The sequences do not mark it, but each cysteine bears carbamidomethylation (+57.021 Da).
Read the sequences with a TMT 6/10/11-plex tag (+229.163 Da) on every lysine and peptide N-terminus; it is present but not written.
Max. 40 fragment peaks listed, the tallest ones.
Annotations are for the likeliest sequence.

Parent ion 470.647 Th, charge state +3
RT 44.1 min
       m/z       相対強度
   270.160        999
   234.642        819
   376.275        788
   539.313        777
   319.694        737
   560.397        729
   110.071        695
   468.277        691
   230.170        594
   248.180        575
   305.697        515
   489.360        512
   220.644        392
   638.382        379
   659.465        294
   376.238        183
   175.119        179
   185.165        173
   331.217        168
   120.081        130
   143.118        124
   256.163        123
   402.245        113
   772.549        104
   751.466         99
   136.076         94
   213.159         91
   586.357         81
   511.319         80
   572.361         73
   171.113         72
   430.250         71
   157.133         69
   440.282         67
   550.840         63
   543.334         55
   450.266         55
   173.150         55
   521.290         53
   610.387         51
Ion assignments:
  376.275 y1 +K
  489.360 y2 +L
  560.397 y3 +A
  659.465 y4 +V
  772.549 y5 +L
  331.217 b1 +T
  468.277 b2 +H
  234.642 b2 2+
  539.313 b3 +A
  270.160 b3 2+
  638.382 b4 +V
  319.694 b4 2+
  751.466 b5 +L
  376.238 b5 2+
  450.266 b2-H2O
  440.282 a2
  511.319 a3
  610.387 a4
  143.118 AV-CO internal
  171.113 AV internal
  185.165 VL-CO internal
  213.159 VL internal
  110.071 imm H
  230.170 whole tag
Best match: THAVLVALK (0.99)
Modifications: only the fixed ones; Elemental formula: C60[13C]8H118N14[15N]2O15; Calculated mass: 1408.9172 Da; Bonds covered: 8 of 8; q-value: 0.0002; Protein: Proteasome subunit alpha type (PSMA1, A0A669CUR3); Location: 42-50; Observed mass: 1408.919 Da

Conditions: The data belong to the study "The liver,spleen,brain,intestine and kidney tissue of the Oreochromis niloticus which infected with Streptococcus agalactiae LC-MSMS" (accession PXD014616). The analysed material came from Oreochromis niloticus niloticus. Tissue lysis in urea/SDS, reduction, alkylation, trypsin digestion, TMT labelling, pooling, high-pH reversed-phase fractionation, then nanoLC C18 with Q Exactive MS/MS (m/z 350-1300). Proteins were proteolysed with trypsin. The fragmentation method was HCD, and the measurements were made on Q Exactive.